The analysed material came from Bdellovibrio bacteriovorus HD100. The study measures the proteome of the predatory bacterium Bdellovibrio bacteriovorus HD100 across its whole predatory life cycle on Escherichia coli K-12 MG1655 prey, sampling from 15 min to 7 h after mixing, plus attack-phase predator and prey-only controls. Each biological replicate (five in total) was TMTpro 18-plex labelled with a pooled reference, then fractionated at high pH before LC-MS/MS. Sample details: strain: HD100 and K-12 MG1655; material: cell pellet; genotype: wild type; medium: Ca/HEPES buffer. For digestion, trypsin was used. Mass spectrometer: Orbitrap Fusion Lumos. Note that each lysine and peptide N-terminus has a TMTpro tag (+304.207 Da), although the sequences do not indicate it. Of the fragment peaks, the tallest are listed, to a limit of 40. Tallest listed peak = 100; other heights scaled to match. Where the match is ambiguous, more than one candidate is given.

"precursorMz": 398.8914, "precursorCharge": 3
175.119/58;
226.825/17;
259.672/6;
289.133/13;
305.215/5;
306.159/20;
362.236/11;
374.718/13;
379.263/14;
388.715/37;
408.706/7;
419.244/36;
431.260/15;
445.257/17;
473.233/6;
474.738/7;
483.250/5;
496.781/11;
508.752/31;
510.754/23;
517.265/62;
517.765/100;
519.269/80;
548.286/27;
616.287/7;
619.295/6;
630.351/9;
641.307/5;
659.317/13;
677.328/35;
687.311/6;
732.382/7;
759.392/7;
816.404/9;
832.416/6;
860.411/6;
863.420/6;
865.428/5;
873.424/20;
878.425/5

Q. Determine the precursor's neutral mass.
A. 1193.652 Da, obtained as 3 × (m/z − 1.00728).

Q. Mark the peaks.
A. 175.119 = y1+ +R, 306.159 = y2+ +M, 419.244 = y3+ +L, 548.286 = y4+ +E, 677.328 = y5+ +E, 362.236 = b1+ +G, 259.672 = b2++ +R, 388.715 = b4++ +EE, 445.257 = b5++ +L, 289.133 = y2-NH3+, 659.317 = y5-H2O+, 816.404 = y6-NH3+, 408.706 = y6-NH3++, 630.351 = b3-NH3+, 759.392 = b4-NH3+, 305.215 = intact tag

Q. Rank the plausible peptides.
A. GREELMR
Certainty: 99%
Other possibilities: n/a

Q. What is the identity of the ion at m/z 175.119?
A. The peak at m/z 175.119 is the ion y1+, which here means the last residue (R), charge 1+.

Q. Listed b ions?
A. b1, b2, b4 and b5.

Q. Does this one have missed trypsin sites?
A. The peptide has 1, after R2.